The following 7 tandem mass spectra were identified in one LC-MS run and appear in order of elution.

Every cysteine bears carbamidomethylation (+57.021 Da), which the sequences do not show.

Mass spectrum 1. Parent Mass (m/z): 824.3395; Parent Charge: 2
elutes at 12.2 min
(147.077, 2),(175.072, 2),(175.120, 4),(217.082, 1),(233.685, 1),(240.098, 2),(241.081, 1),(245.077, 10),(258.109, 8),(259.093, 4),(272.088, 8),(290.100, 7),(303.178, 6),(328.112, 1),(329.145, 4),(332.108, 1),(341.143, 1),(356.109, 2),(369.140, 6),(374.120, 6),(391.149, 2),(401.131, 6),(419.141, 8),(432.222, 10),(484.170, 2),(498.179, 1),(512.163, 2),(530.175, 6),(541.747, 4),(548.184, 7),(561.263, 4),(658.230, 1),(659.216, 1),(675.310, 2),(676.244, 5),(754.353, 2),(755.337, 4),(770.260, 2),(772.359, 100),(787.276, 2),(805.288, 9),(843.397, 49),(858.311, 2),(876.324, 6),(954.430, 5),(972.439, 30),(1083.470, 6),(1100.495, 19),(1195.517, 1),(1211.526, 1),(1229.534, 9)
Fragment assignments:
* 772.359 = y6
* 843.397 = y7
* 972.439 = y8
* 1100.495 = y9
* 432.222 = y3
* 245.077 = DE internal
* 1229.534 = y10
* 805.288 = b7
* 419.141 = b4
* 258.109 = EQ internal
* 272.088 = b3-H2O
* 290.100 = b3
* 548.184 = b5
* 401.131 = b4-H2O
* 374.120 = DEE internal
* 303.178 = y2
* 1083.470 = y9-NH3
* 530.175 = b5-H2O
* 876.324 = b8
* 954.430 = y8-H2O
* 676.244 = b6
* 755.337 = y6-NH3
* 329.145 = QEA internal
* 541.747 = y9-H2O++
* 175.120 = y1
* 561.263 = y4
* 259.093 = EE internal
* 356.109 = DEE-H2O internal
* 858.311 = b8-H2O
* 240.098 = EQ-H2O internal
* 391.149 = a4
* 175.072 = b2
* 787.276 = b7-H2O
* 675.310 = y5
* 754.353 = y6-H2O
* 147.077 = a2
* 1211.526 = y10-H2O
* 659.216 = b6-NH3
* 658.230 = b6-H2O
* 217.082 = DE-CO internal
* 332.108 = SDE internal
* 241.081 = EE-H2O internal
Potential peptides:
#1 SSDEEQEAPNEEQR	99%
Formula: C63H98N20O32
Precursor mass error: -0.7 ppm
Protein match: DDRGK domain-containing protein 1 (NEZAVI_LOCUS8105, A0A9P0MMP6)
Observed mass: 1646.664 Da

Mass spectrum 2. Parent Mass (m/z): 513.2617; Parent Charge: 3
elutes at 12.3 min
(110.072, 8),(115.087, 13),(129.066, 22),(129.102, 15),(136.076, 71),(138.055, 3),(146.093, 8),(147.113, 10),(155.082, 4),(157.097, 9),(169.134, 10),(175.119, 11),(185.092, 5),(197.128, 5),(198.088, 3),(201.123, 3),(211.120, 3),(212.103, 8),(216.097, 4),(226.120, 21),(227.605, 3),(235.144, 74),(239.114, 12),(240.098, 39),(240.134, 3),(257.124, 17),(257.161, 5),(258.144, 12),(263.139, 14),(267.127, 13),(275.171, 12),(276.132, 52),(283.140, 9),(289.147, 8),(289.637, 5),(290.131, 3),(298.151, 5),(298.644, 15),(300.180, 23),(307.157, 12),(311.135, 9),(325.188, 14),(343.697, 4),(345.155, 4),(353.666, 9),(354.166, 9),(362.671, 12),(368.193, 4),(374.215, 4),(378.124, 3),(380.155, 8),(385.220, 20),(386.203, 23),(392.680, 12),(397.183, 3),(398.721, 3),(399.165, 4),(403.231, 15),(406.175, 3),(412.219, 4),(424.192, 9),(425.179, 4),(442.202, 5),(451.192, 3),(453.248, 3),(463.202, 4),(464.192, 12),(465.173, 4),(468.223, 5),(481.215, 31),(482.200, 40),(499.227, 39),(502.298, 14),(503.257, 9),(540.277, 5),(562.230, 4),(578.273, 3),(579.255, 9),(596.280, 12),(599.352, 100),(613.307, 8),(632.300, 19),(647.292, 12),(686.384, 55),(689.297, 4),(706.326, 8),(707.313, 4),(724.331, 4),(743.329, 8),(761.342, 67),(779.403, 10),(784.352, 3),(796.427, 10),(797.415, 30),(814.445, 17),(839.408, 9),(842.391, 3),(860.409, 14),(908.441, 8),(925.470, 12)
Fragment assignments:
* 599.352 = y5
* 686.384 = y6
* 482.200 = b5-NH3
* 240.098 = b2-NH3
* 499.227 = b5
* 481.215 = b5-H2O
* 797.415 = y7-NH3
* 300.180 = y5++
* 386.203 = y3-NH3
* 226.120 = PQ internal
* 385.220 = y3-H2O
* 814.445 = y7
* 257.124 = b2
* 129.102 = y1-H2O
* 403.231 = y3
* 325.188 = PVQ internal
* 502.298 = y4
* 275.171 = y2
* 596.280 = b6
* 258.144 = y2-NH3
* 925.470 = y8-NH3
* 239.114 = b2-H2O
* 796.427 = y7-H2O
* 147.113 = y1
* 169.134 = PV-CO internal
* 424.192 = b4-H2O
* 283.140 = GPQ internal
* 157.097 = SP-CO internal
* 311.135 = b3-NH3
* 579.255 = b6-NH3
* 706.326 = b7-H2O
* 197.128 = PV internal
* 185.092 = SP internal
* 257.161 = y2-H2O
* 442.202 = b4
* 540.277 = y10-NH3++
* 216.097 = QS internal
* 724.331 = b7
* 425.179 = b4-NH3
* 155.082 = GP internal
* 707.313 = b7-NH3
* 343.697 = y6++
* 412.219 = QSPV internal
* 578.273 = b6-H2O
* 398.721 = y7-H2O++
* 453.248 = PVQQ internal
* 198.088 = QS-H2O internal
* 397.183 = NGPQ internal
Potential peptides:
#1 QQANGPQQSPVQQK	99%
Formula: C63H104N22O23
Precursor mass error: -0.8 ppm
Protein match: FK506-binding protein (NEZAVI_LOCUS6572, A0A9P0MEG7)
Observed mass: 1536.763 Da

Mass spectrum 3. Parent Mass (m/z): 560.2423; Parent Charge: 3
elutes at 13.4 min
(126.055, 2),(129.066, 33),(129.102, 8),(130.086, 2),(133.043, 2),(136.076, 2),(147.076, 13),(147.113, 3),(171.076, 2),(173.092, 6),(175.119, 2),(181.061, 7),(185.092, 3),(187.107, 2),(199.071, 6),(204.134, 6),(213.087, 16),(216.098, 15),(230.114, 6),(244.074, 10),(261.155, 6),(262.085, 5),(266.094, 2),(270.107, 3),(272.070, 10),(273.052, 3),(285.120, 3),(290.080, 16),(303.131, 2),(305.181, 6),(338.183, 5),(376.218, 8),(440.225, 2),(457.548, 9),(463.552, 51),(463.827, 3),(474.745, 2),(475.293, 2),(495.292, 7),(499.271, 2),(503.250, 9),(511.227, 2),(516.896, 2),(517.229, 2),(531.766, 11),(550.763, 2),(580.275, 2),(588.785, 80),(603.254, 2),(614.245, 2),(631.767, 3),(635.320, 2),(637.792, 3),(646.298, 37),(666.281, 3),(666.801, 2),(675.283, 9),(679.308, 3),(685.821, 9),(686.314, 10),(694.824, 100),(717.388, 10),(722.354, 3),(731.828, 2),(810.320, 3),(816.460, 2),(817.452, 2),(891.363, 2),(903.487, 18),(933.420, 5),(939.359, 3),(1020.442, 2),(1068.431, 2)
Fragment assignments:
* 675.283 = y13++
* 129.102 = y1-H2O
* 376.218 = y4
* 305.181 = y3
* 199.071 = b2-H2O
* 204.134 = y2
* 939.359 = b9-H2O
* 666.281 = y13-H2O++
* 810.320 = b8-H2O
* 147.113 = y1
* 722.354 = y7
* 631.767 = y12++
* 517.229 = y15+++
* 731.828 = y14++
* 130.086 = y1-NH3
* 133.043 = imm. C(cam)
* 635.320 = y6
* 475.293 = y5
* 603.254 = y11++
* 187.107 = y2-NH3
* 1068.431 = y10
Potential peptides:
#1 ESLSGHGCESCVATGK	90%
Formula: C65H107N21O27S2
Precursor mass error: -2.1 ppm
Protein match: Methylosome protein 50 (NEZAVI_LOCUS5187, A0A9P0E6D5)
Observed mass: 1677.705 Da

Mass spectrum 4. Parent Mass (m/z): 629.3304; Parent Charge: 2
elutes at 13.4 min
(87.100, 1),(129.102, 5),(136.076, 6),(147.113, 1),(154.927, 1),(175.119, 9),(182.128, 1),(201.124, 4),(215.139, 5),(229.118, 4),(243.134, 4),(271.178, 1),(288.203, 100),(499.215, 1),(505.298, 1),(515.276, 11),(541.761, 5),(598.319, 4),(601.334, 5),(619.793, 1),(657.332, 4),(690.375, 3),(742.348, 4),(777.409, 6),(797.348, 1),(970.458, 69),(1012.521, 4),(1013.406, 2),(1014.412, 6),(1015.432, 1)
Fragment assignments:
* 288.203 = y2
* 970.458 = b10
* 515.276 = y10++
* 175.119 = y1
* 601.334 = y5
* 229.118 = b2
* 201.124 = a2
* 657.332 = b7
* 1012.521 = y10-NH3
* 271.178 = y2-NH3
Potential peptides:
#1 VEAGGSRPTDLR	90%
Formula: C51H88N18O19
Precursor mass error: -0.8 ppm
Protein match: Aldehyde dehydrogenase domain-containing protein (NEZAVI_LOCUS10015, A0A9P0HFF3)
Observed mass: 1256.646 Da

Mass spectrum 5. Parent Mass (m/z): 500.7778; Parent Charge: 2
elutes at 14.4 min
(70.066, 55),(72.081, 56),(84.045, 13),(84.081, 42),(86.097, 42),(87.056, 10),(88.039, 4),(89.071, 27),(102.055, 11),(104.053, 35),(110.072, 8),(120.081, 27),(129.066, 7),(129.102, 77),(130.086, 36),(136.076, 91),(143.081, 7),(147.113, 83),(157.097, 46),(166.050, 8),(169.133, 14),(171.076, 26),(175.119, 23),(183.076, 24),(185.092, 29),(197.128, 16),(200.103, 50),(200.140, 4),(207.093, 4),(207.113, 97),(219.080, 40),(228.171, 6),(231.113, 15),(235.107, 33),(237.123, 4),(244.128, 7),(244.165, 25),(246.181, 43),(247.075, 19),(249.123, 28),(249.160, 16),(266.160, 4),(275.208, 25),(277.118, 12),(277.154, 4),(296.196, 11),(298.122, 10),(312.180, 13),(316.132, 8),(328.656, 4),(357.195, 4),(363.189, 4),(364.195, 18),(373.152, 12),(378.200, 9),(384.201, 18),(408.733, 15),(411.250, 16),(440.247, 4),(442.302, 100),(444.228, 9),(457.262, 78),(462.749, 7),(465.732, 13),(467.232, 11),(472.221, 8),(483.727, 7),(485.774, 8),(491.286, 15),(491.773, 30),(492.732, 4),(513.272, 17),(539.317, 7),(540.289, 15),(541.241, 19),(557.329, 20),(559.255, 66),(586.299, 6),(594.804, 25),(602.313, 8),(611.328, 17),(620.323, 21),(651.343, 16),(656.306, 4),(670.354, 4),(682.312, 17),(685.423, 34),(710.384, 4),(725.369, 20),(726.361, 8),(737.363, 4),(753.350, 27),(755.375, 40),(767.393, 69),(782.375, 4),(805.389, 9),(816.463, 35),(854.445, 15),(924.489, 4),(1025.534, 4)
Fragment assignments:
* 442.302 = y4
* 147.113 = y1
* 457.262 = y8++
* 129.102 = y1-H2O
* 559.255 = b5
* 72.081 = imm. V
* 70.066 = imm. P
* 157.097 = a2
* 246.181 = y2
* 84.081 = imm. K-NH3
* 755.375 = b7
* 130.086 = y1-NH3
* 104.053 = imm. M
* 816.463 = y7
* 685.423 = y6
* 491.773 = precursor-H2O++
* 185.092 = b2
* 557.329 = y5
* 541.241 = b5-H2O
* 854.445 = b8
* 408.733 = y7++
* 296.196 = PVV internal
* 298.122 = b3-H2O
* 444.228 = b4
* 316.132 = b3
* 472.221 = PMKD internal
* 539.317 = y5-H2O
* 228.171 = y2-H2O
* 656.306 = b6
* 440.247 = KDPV internal
* 88.039 = imm. D
* 737.363 = b7-H2O
* 328.656 = b6++
* 357.195 = PMK internal
Potential peptides:
#1 SPMKDPVVK	99%
Formula: C44H77N11O13S
Precursor mass error: -1.3 ppm
Protein match: NADP-dependent oxidoreductase domain-containing protein (NEZAVI_LOCUS3192, A0A9P0EC15)
Observed mass: 999.541 Da

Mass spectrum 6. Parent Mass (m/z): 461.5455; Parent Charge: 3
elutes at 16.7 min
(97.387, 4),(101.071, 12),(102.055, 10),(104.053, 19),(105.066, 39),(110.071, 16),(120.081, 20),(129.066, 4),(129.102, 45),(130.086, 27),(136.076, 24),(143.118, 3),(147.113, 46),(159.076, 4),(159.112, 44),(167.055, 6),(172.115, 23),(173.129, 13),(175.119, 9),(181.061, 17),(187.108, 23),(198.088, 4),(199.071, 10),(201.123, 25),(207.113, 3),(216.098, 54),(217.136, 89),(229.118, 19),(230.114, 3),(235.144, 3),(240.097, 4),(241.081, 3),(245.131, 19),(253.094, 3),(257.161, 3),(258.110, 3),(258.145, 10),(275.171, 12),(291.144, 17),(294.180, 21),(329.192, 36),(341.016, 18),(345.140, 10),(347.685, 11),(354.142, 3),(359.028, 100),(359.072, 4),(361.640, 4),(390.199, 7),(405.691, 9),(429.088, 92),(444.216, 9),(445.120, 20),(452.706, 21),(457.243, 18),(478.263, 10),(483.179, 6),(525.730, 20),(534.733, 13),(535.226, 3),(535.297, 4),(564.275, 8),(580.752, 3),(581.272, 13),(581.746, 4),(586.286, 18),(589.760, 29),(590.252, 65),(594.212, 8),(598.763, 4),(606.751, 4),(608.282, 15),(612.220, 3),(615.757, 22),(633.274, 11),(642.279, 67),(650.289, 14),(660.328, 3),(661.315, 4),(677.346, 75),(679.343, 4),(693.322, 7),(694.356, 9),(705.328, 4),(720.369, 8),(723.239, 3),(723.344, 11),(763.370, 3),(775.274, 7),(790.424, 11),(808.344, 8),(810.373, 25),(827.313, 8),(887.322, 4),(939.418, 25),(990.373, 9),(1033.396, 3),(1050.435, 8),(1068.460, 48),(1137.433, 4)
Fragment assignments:
* 642.279 = y10++
* 590.252 = y9-NH3++
* 1068.460 = y8
* 147.113 = y1
* 129.102 = y1-H2O
* 159.112 = a2
* 589.760 = y9-H2O++
* 130.086 = y1-NH3
* 810.373 = y6
* 939.418 = y7
* 136.076 = imm. Y
* 187.108 = b2
* 294.180 = y2
* 525.730 = y8-H2O++
* 120.081 = imm. F
* 586.286 = y4
* 457.243 = y3
* 110.071 = imm. H
* 534.733 = y8++
* 101.071 = imm. Q
* 633.274 = y10-H2O++
* 723.344 = y5
* 345.140 = SQE internal
* 102.055 = imm. E
* 405.691 = y6++
* 483.179 = EESH internal
* 598.763 = y9++
* 705.328 = y5-H2O
* 354.142 = ESH internal
Potential peptides:
#1 VSQEESHEYFK	99%
Formula: C61H87N15O22
Precursor mass error: -0.2 ppm
Protein match: pyridoxal 5'-phosphate synthase (NEZAVI_LOCUS14349, A0A9P0MWN6)
Observed mass: 1381.615 Da

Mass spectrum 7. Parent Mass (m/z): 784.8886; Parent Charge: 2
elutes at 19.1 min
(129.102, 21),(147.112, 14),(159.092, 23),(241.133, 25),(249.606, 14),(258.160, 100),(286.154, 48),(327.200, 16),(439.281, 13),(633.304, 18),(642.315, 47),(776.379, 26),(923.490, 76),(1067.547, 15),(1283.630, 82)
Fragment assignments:
* 258.160 = a2
* 1283.630 = y13
* 923.490 = y9
* 286.154 = b2
* 642.315 = y13++
* 776.379 = precursor-NH3++
* 159.092 = imm. W
* 129.102 = y1-H2O
* 633.304 = y13-H2O++
* 1067.547 = y11
* 147.112 = y1
Potential peptides:
#1 WVTDGSPGHTSTPVK	90%
Formula: C69H105N19O23
Precursor mass error: -0.3 ppm
Protein match: Class II aldolase/adducin N-terminal domain-containing protein (NEZAVI_LOCUS7569, A0A9P0H9I8)
Observed mass: 1567.763 Da

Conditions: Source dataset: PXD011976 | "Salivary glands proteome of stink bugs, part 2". The material is from Nezara viridula. Sample details: material: salivary glands; sex and stage: mature female; extract: soluble protein extract, trypsin digest. For digestion, trypsin was used. MS instrument: Q Exactive Plus.